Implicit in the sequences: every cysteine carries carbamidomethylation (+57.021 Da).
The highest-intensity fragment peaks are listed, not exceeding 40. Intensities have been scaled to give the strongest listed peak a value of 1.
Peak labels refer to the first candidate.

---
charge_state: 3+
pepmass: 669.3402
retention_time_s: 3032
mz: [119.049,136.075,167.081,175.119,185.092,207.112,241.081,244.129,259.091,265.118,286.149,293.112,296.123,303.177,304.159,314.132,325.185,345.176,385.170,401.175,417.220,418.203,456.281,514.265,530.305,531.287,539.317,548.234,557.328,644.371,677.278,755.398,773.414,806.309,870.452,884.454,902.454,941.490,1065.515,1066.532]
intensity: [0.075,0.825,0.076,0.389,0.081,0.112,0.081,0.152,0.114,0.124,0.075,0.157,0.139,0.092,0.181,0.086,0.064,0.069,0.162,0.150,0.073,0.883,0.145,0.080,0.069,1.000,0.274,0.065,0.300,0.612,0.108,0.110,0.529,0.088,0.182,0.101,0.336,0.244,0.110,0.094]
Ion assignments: 175.119 = y1; 304.159 = y2; 418.203 = y3; 531.287 = y4; 644.371 = y5; 773.414 = y6; 902.454 = y7; 1065.515 = y8; 244.129 = b2; 456.281 = b4; 557.328 = b5; 870.452 = b8; 941.490 = b9; 286.149 = y2-H2O; 401.175 = y3-NH3; 514.265 = y4-NH3; 755.398 = y6-H2O; 325.185 = b3-H2O; 539.317 = b5-H2O; 167.081 = internal PS-H2O; 185.092 = internal PS; 241.081 = internal EE-H2O; 259.091 = internal EE; 265.118 = internal YE-CO; 293.112 = internal YE; 296.123 = internal PSE-H2O; 314.132 = internal PSE; 385.170 = internal PSEA; 548.234 = internal PSEAY; 677.278 = internal PSEAYE; 136.075 = immonium Y
Peptide candidates:
- KDVLTPSEAYEELLNQ[Deamidated]R, probability 55%
- KDVLTPSEAYEELLN[Deamidated]QR, probability 40%
Observed mass: 2004.999 Da

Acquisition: Sample source (organism): Homo sapiens. The proteins were cleaved with trypsin. Dissociation method: HCD.